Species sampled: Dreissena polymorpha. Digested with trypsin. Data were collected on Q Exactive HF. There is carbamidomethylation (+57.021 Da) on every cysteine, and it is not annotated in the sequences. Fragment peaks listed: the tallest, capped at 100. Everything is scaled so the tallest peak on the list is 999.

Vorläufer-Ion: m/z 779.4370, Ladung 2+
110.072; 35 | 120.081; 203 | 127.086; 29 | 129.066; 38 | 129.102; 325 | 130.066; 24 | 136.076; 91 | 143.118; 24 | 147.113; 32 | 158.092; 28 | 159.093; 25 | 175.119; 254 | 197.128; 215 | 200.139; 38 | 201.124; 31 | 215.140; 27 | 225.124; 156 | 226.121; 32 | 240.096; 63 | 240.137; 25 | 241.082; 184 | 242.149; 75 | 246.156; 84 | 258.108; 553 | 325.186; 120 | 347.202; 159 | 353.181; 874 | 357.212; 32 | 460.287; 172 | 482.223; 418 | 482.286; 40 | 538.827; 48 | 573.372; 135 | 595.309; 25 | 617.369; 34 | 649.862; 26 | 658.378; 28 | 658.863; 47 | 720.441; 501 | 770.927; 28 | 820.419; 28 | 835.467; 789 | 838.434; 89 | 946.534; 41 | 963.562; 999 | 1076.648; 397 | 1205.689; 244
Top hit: [-17.0265]-QIQEIKDFLLTAR
ID confidence: 99%
Modifications: cyclisation to pyroglutamate on the N-terminus | Molecular formula: C71H116N18O21 | Intensity explained: 87% | Backbone bonds with an ion: 11 of 12 | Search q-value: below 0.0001 | Taxon: Dreissena polymorpha
Annotation: y1 175.119 | y2 246.156 | y3 347.202 | y4 460.287 | y5 573.372 | y6 720.441 | y7 835.467 | y8 963.562 | y8++ 482.286 | y9 1076.648 | y9++ 538.827 | y10 1205.689 | b2 225.124 | b3 353.181 | b4 482.223 | b5 595.309 | b7 838.434 | y1-NH3 158.092 | y8-NH3 946.534 | y11-H2O++ 658.378 | y11-NH3++ 658.863 | b7-H2O 820.419 | a2 197.128 | a3 325.186 | prec-NH3++ 770.927 | LT internal 215.140 | QE-H2O internal 240.096 | IQ internal 242.149 | QE internal 258.108 | IKD internal 357.212 | immonium F 120.081